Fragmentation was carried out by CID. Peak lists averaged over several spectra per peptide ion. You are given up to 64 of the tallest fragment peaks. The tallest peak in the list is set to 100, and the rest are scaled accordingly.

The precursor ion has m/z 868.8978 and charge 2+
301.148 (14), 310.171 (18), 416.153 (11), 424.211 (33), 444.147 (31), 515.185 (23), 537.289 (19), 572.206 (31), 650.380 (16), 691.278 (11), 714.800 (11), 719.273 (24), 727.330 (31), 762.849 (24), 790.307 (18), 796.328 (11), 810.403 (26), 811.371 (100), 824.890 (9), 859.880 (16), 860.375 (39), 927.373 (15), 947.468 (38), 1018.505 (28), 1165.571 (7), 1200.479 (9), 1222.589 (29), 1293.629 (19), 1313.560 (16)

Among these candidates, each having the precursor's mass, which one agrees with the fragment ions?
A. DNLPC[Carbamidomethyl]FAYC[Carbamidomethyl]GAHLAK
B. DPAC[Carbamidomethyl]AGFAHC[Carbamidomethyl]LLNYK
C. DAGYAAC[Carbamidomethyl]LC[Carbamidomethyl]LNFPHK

B, that is, DPAC[Carbamidomethyl]AGFAHC[Carbamidomethyl]LLNYK. Number of matched b and y ions: 1 for A, 21 for B and 1 for C.

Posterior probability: 99%
Interpreted peaks: 310.171 [y2], 416.153 [a4], 424.211 [y3], 444.147 [b4], 515.185 [b5], 537.289 [y4], 572.206 [b6], 650.380 [y5], 691.278 [a7], 719.273 [b7], 727.330 [y12++], 762.849 [y13++], 790.307 [b8], 810.403 [y6], 811.371 [y14++], 859.880 [precursor-H2O++], 860.375 [precursor-NH3++], 927.373 [b9], 947.468 [y7], 1018.505 [y8], 1165.571 [y9], 1200.479 [b11], 1222.589 [y10], 1293.629 [y11], 1313.560 [b12]